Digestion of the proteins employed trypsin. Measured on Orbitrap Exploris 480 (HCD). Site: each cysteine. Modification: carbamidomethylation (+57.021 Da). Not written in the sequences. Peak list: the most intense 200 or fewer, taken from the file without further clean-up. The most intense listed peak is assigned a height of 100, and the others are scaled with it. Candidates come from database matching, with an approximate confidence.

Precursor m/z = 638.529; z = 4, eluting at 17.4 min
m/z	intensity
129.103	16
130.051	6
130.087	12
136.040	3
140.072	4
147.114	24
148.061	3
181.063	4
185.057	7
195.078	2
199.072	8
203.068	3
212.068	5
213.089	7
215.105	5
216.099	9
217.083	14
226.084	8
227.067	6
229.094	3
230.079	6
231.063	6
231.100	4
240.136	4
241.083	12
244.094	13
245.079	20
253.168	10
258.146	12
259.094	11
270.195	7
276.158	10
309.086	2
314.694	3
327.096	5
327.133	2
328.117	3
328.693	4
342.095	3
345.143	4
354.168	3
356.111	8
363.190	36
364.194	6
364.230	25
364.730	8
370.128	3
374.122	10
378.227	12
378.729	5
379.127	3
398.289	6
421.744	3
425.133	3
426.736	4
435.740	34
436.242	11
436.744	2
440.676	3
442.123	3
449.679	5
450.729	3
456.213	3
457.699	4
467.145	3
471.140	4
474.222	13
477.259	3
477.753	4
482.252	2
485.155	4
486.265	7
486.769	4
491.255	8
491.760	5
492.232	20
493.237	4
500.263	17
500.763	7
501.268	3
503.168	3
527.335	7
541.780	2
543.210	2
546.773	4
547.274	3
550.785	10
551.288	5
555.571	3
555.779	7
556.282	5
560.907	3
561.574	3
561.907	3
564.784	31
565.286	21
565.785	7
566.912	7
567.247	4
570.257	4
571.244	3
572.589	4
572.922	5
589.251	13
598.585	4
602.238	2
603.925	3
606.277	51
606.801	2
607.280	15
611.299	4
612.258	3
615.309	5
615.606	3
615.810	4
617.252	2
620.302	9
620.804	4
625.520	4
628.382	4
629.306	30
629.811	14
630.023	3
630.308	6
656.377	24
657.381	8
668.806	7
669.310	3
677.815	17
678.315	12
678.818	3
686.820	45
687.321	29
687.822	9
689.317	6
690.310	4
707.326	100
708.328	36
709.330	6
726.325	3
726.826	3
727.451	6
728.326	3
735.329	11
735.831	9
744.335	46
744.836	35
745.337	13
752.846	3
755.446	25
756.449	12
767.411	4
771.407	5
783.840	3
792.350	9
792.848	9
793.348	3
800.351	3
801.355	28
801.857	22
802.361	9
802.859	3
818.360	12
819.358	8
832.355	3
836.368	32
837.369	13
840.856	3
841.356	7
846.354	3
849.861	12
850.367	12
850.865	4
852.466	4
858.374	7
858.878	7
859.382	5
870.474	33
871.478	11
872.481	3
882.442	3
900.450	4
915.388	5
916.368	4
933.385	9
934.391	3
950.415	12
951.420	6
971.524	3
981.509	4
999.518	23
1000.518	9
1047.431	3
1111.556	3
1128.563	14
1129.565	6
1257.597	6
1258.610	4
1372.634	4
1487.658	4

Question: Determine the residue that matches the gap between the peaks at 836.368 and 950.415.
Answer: Delta = 114.047; match: asparagine (N) (residue mass 114.043).

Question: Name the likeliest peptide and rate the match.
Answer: IRKEEVDEEEDDNNETNESEK
Match probability: 99%

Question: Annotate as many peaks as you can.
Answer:
* 129.10 = y1-H2O
* 130.09 = y1-NH3
* 147.11 = y1
* 199.07 = internal ES-H2O
* 203.07 = internal DD-CO
* 213.09 = internal ET-H2O
* 215.11 = internal VD
* 216.10 = internal TN
* 217.08 = internal ES
* 226.08 = internal NE-H2O
* 227.07 = internal DE-H2O
* 229.09 = internal NN
* 230.08 = internal DN
* 231.06 = internal DD
* 231.10 = internal ET
* 241.08 = internal EE-H2O
* 244.09 = internal NE
* 245.08 = internal DE
* 253.17 = b2-NH3
* 258.15 = y2-H2O
* 259.09 = internal EE
* 270.20 = b2
* 276.16 = y2
* 327.13 = internal NET-H2O
* 328.69 = b5++
* 345.14 = internal NET
* 354.17 = y6++
* 356.11 = internal DEE-H2O
* 363.19 = y3
* 364.19 = y3 isotope
* 374.12 = internal DEE
* 378.23 = b6++
* 378.73 = b6++ isotope
* 398.29 = b3
* 426.74 = b7-H2O++
* 435.74 = b7++
* 436.24 = b7++ isotope
* 436.74 = b7++ 2nd isotope
* 474.22 = y4-H2O
* 491.26 = b8-H2O++
* 491.76 = b8-H2O++ isotope
* 492.23 = y4
* 493.24 = y4 isotope
* 500.26 = b8++
* 500.76 = b8++ isotope
* 501.27 = b8++ 2nd isotope
* 503.17 = internal DEEE
* 527.34 = b4
* 555.78 = b9-H2O++
* 556.28 = b9-H2O++ isotope
* 564.78 = b9++
* 565.29 = b9++ isotope
* 565.79 = b9++ 2nd isotope
* 572.59 = b14+++
* 572.92 = b14+++ isotope
* 589.25 = y5-NH3
* 606.28 = y5
* 607.28 = y5 isotope
* 615.61 = b15+++
* 620.30 = b10-H2O++
* 620.80 = b10-H2O++ isotope
* 628.38 = a5
* 629.31 = b10++
* 629.81 = b10++ isotope
* 630.31 = b10++ 2nd isotope
* 656.38 = b5
* 657.38 = b5 isotope
* 677.82 = b11-H2O++
* 678.32 = b11-H2O++ isotope
* 678.82 = b11-H2O++ 2nd isotope
* 686.82 = b11++
* 687.32 = b11++ isotope
* 687.82 = b11++ 2nd isotope
* 689.32 = y6-H2O
* 707.33 = y6
* 708.33 = y6 isotope
* 709.33 = y6 2nd isotope
* 727.45 = a6
* 735.33 = b12-H2O++
* 735.83 = b12-H2O++ isotope
* 744.34 = b12++
* 744.84 = b12++ isotope
* 745.34 = b12++ 2nd isotope
* 755.45 = b6
* 756.45 = b6 isotope
* 792.35 = b13-H2O++
* 792.85 = b13-H2O++ isotope
* 793.35 = b13-H2O++ 2nd isotope
* 801.36 = b13++
* 801.86 = b13++ isotope
* 802.36 = b13++ 2nd isotope
* 802.86 = b13++ 3rd isotope
* 818.36 = y7-H2O
* 819.36 = y7-H2O isotope
* 836.37 = y7
* 837.37 = y7 isotope
* 849.86 = b14-NH3++
* 850.37 = b14-NH3++ isotope
* 850.87 = b14-NH3++ 2nd isotope
* 852.47 = b7-H2O
* 858.37 = b14++
* 858.88 = b14++ isotope
* 859.38 = b14++ 2nd isotope
* 870.47 = b7
* 871.48 = b7 isotope
* 872.48 = b7 2nd isotope
* 933.39 = y8-NH3
* 934.39 = y8-NH3 isotope
* 950.42 = y8
* 951.42 = y8 isotope
* 971.52 = a8
* 981.51 = b8-H2O
* 999.52 = b8
* 1000.52 = b8 isotope
* 1047.43 = y9-NH3
* 1128.56 = b9
* 1129.57 = b9 isotope
* 1257.60 = b10
* 1258.61 = b10 isotope
* 1372.63 = b11
* 1487.66 = b12

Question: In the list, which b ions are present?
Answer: b2, b3, b4, b5, b6, b7, b8, b9, b10, b11, b12, b13, b14 and b15.

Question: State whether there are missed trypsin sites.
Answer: The chain stayed uncut after R2 and K3, which makes 2.